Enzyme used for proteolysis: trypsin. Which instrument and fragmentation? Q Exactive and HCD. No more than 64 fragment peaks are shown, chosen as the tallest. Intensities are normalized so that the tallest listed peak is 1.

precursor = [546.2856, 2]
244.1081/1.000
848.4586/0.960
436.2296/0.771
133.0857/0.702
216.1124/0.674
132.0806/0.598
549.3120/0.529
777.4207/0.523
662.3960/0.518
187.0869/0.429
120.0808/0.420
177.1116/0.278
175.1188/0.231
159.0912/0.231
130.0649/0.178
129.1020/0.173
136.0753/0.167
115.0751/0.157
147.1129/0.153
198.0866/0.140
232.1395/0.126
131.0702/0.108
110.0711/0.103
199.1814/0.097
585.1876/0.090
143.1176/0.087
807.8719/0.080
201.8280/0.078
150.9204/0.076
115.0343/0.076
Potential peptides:
1. GWADLIGFGR: 0.99
PTMs: none | Formula: C51H74N14O13 | Intensity explained: 61% | Backbone bonds with an ion: 7 of 9 | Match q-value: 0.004 | Neutral mass: 1090.557 Da
Fragment matches:
m/z 120.0808: immonium F
m/z 159.0912: immonium W
m/z 175.1188: y1
m/z 216.1124: a2
m/z 232.1395: y2
m/z 244.1081: b2
m/z 436.2296: y4
m/z 549.3120: y5
m/z 662.3960: y6
m/z 777.4207: y7
m/z 848.4586: y8